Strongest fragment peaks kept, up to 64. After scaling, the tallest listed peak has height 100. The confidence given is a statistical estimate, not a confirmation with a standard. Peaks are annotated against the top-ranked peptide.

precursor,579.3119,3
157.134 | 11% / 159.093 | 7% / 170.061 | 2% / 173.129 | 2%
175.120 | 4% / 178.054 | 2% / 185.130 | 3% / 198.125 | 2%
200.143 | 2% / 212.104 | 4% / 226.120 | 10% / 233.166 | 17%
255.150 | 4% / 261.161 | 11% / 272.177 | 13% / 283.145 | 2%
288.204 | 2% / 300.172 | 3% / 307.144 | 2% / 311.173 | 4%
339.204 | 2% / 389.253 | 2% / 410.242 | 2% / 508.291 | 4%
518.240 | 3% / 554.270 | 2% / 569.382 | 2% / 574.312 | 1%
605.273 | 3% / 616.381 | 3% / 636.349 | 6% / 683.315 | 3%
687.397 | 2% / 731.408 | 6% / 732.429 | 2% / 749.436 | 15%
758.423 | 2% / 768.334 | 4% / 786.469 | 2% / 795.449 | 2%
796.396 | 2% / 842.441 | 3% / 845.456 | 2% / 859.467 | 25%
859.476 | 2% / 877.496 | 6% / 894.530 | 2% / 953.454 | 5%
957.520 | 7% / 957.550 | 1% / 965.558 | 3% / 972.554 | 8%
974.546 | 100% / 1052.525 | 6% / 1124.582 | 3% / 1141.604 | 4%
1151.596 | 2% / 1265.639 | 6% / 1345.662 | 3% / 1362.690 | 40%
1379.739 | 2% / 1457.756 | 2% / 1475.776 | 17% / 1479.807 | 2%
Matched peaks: y2+ (307.144) | y4+ (518.240) | y5+ (605.273) | y6+ (768.334) | y7+ (953.454) | y8+ (1052.525) | y9+ (1151.596) | y10+ (1265.639) | y11+ (1362.690) | y12+ (1475.776) | b2+ (261.161) | y11-NH3+ (1345.662) | y12-H2O+ (1457.756) | a2+ (233.166) | internal PNV (311.173) | internal PNVV (410.242) | internal PNVVK(+57.02)Y (758.423)
Proposed sequence: FIIPNVVK(+57.02)YSPNC(+57.02)K, fairly confident
PTMs: carbamidomethylation on K8 and carbamidomethylation on C13
Calculated monoisotopic mass: 1734.9127 Da
Matched intensity: 30%
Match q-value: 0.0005
Protein: L-lactate dehydrogenase A chain (LDHA, P00338)
Measured neutral mass: 1734.914 Da
Residues whose order the peaks leave open: F1-I2, P11-N12, C13-K14

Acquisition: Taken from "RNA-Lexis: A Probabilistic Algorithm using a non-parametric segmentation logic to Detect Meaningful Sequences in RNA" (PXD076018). Sample organism: Homo sapiens. Digestion: trypsin. The data come from Orbitrap Exploris 480. The software merged each recognised isotope cluster into one peak at charge 1.